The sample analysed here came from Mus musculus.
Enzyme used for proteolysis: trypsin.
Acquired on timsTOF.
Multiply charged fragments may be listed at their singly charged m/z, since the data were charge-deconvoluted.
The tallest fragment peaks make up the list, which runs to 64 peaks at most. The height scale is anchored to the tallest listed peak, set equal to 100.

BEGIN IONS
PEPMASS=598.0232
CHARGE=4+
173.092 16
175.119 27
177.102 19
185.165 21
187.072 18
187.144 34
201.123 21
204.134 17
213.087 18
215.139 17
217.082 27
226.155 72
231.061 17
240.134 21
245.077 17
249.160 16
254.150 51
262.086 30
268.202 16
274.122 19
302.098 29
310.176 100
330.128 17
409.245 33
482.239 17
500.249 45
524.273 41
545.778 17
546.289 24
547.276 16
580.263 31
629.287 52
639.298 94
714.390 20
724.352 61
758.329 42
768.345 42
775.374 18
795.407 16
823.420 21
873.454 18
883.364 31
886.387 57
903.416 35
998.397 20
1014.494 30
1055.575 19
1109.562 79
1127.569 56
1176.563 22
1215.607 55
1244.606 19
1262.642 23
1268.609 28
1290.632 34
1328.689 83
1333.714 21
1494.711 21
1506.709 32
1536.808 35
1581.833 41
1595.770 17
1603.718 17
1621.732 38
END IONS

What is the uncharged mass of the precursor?
2388.064 Da, the result of (m/z minus 1.00728) times 4.

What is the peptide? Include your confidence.
  ERVDEEQKLYTDDEDDVYK, 99%

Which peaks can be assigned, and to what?
217.082 internal-TD
231.061 internal-DD
245.077 internal-DE
310.176 y(2)
330.128 internal-DDV
409.245 y(3)
482.239 b(4)-H2O
500.249 b(4)
524.273 y(4)
629.287 b(5)
639.298 y(5)
758.329 b(6)
768.345 y(6)
883.364 y(7)
886.387 b(7)
998.397 y(8)
1014.494 b(8)
1109.562 b(9)-H2O
1127.569 b(9)
1262.642 a(10)
1290.632 b(10)
1506.709 b(12)
1603.718 b(13)-H2O
1621.732 b(13)